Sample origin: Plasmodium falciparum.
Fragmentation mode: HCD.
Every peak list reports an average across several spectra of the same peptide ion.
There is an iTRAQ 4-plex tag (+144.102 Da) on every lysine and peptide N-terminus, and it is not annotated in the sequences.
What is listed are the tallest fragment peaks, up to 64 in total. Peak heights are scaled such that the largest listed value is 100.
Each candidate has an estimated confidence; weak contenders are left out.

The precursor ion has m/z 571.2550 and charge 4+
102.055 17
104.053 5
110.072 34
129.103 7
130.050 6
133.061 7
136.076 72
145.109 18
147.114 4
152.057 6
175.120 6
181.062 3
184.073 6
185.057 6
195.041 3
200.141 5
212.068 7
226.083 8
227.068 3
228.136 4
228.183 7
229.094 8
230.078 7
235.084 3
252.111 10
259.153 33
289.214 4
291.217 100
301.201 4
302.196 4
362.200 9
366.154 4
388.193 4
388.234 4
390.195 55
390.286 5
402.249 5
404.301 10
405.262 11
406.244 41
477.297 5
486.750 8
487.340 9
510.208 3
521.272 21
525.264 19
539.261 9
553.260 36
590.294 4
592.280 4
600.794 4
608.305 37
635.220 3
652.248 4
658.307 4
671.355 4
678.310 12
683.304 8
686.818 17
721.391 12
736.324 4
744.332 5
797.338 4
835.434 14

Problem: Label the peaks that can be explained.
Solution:
291.217  y1 +K
406.244  y2 +D
521.272  y3 +D
608.305  y4 +S
721.391  y5 +I
835.434  y6 +N
486.750  y7²⁺ +H
600.794  y9²⁺ +NN
658.307  y10²⁺ +D
686.818  y11²⁺ +G
259.153  b1 +N
390.195  b2 +M
553.260  b3 +Y
388.234  y2-H2O
590.294  y4-H2O
592.280  y9-NH3²⁺
678.310  y11-NH3²⁺
362.200  a2
525.264  a3
200.141  internal NI-CO
228.136  internal NI
229.094  internal NN
230.078  internal DN
252.111  internal NH
366.154  internal NNH
102.055  imm E
104.053  imm M
110.072  imm H
136.076  imm Y
145.109  tag ion

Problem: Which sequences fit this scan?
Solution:
1. NMYENNGDNNHNISDDK, high, 99%

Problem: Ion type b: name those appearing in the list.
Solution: b1, b2 and b3.

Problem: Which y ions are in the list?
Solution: y1, y2, y3, y4, y5, y6, y7, y9, y10 and y11.

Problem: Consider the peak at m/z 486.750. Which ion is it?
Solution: The peak at m/z 486.750 is assigned to y7²⁺, which represents the last 7 residues (HNISDDK), charge 2+.